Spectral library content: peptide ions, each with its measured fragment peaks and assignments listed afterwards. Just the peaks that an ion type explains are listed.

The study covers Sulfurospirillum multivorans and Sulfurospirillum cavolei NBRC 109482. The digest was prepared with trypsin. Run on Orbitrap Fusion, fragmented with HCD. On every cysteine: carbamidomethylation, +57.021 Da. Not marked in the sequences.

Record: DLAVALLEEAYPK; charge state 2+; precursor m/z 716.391
129.102, 0.13 <y1-H2O+>
136.076, 0.08 <Y immonium>
143.118, 0.07 <internal AV-CO>
147.113, 0.08 <y1+>
171.113, 0.09 <internal AV>
185.129, 0.06 <internal LA>
201.123, 0.54 <a2+>
226.155, 0.06 <y2-H2O+>
229.118, 0.82 <b2+>
242.150, 0.06 <internal AVA>
244.165, 0.50 <y2+>
300.155, 1.00 <b3+>
330.129, 0.06 <internal EEA>
371.228, 0.05 <a4+>
399.224, 0.20 <b4+>
407.229, 0.27 <y3+>
443.214, 0.05 <internal LEEA>
470.261, 0.16 <b5+>
478.266, 0.10 <y4+>
583.345, 0.09 <b6+>
607.309, 0.12 <y5+>
736.352, 0.24 <y6+>
849.437, 0.30 <y7+>
962.520, 0.28 <y8+>
1033.557, 0.64 <y9+>
1132.626, 0.17 <y10+>
1203.664, 0.12 <y11+>
Certainty: very high

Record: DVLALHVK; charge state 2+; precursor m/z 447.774
110.071, 0.04 <H immonium>
129.102, 0.13 <y1-H2O+>
130.086, 0.04 <y1-NH3+>
147.113, 0.07 <y1+>
157.134, 0.04 <internal LA-CO>
185.129, 0.03 <internal LA>
187.108, 1.00 <a2+>
209.140, 0.03 <internal HV-CO>
215.103, 0.26 <b2+>
237.135, 0.08 <internal HV>
246.181, 0.05 <y2+>
251.150, 0.05 <internal LH>
322.187, 0.14 <internal ALH>
328.187, 0.04 <b3+>
340.726, 0.05 <y6++>
350.219, 0.04 <internal LHV>
383.240, 0.15 <y3+>
421.256, 0.07 <internal ALHV>
435.272, 0.14 <internal LALH>
496.325, 0.13 <y4+>
567.362, 0.31 <y5+>
680.446, 0.43 <y6+>
Certainty: very high

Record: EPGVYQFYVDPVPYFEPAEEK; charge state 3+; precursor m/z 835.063
129.102, 0.10 <y1-H2O+>
136.076, 0.26 <Y immonium>
169.134, 0.19 <internal PV-CO>
197.128, 0.05 <internal PV>
215.103, 0.07 <internal VD>
233.128, 0.39 <internal PY-CO>
261.123, 0.25 <internal PY>
276.155, 0.07 <y2+>
292.129, 0.05 <internal YQ>
298.140, 0.06 <internal EPA>
365.182, 0.21 <b4-H2O+>
378.166, 0.07 <internal YVD>
408.192, 0.08 <internal PYF>
427.182, 0.09 <internal EPAE>
439.198, 0.06 <internal YQF>
525.235, 0.05 <internal FYVD>
528.246, 0.20 <b5-H2O+>
537.235, 0.14 <internal PYFE>
545.273, 0.06 <internal PGVYQ>
555.261, 0.54 <y9++>
573.288, 0.70 <y5+>
656.305, 0.11 <b6-H2O+>
674.315, 0.09 <b6+>
684.321, 0.08 <y6-H2O+>
702.332, 0.14 <y6+>
803.373, 0.23 <b7-H2O+>
821.384, 0.25 <b7+>
849.400, 0.47 <y7+>
966.437, 0.05 <b8-H2O+>
984.447, 0.19 <b8+>
1012.463, 0.24 <y8+>
1083.516, 0.10 <b9+>
1109.515, 1.00 <y9+>
1198.542, 0.27 <b10+>
1394.665, 0.05 <b12+>
Certainty: very high

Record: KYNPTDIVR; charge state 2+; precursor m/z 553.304
136.076, 0.09 <Y immonium>
175.119, 0.17 <y1+>
185.165, 0.15 <internal IV-CO>
213.160, 0.06 <internal IV>
264.171, 0.03 <a2+>
274.155, 0.08 <b2-H2O+>
274.187, 0.03 <y2+>
275.139, 0.07 <b2-NH3+>
292.166, 0.11 <b2+>
350.703, 0.08 <y6++>
387.272, 0.23 <y3+>
388.198, 0.11 <b3-H2O+>
389.182, 0.13 <b3-NH3+>
406.209, 0.11 <b3+>
502.299, 0.04 <y4+>
544.300, 0.04 <prec-H2O++>
544.791, 0.12 <prec-NH3++>
603.347, 0.06 <y5+>
700.400, 1.00 <y6+>
719.337, 0.07 <b6+>
797.416, 0.08 <y7-NH3+>
814.443, 0.89 <y7+>
832.422, 0.03 <b7+>
977.506, 0.74 <y8+>
Certainty: very high